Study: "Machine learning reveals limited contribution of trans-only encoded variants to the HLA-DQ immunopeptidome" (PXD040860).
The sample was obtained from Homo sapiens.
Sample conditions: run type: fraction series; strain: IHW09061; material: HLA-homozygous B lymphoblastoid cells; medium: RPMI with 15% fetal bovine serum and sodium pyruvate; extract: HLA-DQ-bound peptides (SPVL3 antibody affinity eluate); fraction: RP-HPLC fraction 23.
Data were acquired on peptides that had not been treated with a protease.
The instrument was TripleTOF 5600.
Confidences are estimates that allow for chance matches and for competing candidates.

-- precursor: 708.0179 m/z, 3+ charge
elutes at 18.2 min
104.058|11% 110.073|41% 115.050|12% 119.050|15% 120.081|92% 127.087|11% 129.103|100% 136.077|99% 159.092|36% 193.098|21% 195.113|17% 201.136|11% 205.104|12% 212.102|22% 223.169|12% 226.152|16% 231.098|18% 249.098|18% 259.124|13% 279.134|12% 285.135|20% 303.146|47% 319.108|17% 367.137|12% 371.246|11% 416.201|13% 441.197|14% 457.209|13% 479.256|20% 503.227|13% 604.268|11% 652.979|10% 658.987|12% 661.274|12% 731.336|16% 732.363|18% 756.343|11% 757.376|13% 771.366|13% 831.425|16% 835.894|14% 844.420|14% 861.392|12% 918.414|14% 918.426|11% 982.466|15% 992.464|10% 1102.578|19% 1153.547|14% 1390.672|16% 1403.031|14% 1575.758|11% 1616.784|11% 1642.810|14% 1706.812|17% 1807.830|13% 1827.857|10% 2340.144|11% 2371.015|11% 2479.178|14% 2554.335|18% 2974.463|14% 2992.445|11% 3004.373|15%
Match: SAKEMQRWIMEKTAEHF
Estimated confidence: 0.99
Mods: none; Chemical formula: C93H144N26O27S2; Explained intensity: 31%; Protein match: 45 kDa calcium-binding protein (SDF4, Q9BRK5); Residues: 119-135; Organism: Homo sapiens; Neutral mass: 2121.032 Da
Annotation:
303.146	y(2)
503.227	y(4)
604.268	y(5)
732.363	y(6)
992.464	y(8)
1575.758	y(12)
1706.812	y(13)
918.426	y(14)^2
982.466	y(15)^2
831.425	b(7)
1390.672	b(11)
285.135	y(2)-18
110.073	immonium H
120.081	immonium F
159.092	immonium W